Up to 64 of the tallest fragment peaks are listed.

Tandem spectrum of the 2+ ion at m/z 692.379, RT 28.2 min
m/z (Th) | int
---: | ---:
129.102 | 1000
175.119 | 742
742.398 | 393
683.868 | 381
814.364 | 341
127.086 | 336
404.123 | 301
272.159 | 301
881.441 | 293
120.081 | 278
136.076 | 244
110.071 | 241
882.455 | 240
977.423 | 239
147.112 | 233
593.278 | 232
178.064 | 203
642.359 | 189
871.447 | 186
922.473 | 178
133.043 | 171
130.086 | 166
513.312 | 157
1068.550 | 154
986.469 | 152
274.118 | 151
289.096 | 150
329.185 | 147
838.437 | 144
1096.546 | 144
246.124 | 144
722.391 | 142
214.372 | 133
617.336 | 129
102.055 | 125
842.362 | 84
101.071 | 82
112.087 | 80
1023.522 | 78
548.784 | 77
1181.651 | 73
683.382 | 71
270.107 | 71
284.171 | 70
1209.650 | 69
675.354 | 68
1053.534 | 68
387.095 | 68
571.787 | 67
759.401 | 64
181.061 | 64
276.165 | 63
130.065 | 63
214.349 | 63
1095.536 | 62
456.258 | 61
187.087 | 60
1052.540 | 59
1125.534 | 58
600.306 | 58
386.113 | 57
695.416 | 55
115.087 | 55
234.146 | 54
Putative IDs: {"LKRDEPNGWIR": "almost certain"}
Elemental formula: C61H98N20O17; Monoisotopic mass: 1382.7419 Da; Bonds covered: 6 of 10; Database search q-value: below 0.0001; Protein match: Asl1-like glycosyl hydrolase catalytic domain-containing protein (DPMN_048443, A0A9D4DA12); Location: 224-234; Protein's organism: Dreissena polymorpha; Observed mass: 1382.743 Da; Order not fixed by the main ion series: L1-K2, P6-W9
Fragment annotation: {"imm. E": 102.06, "imm. R-NH3": 112.09, "y1": 175.12, "b4": 513.31, "b9²⁺": 548.78, "y9²⁺": 571.79, "b5": 642.36, "parent-H2O²⁺": 683.38, "parent-NH3²⁺": 683.87, "b6-NH3": 722.39, "y6": 742.40, "y7": 871.45, "y8": 986.47, "b9": 1096.55, "y9-NH3": 1125.53, "b10": 1209.65}

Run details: The specimen is from Dreissena polymorpha. Proteolytic enzyme: trypsin. Mass spectrometer used: Q Exactive.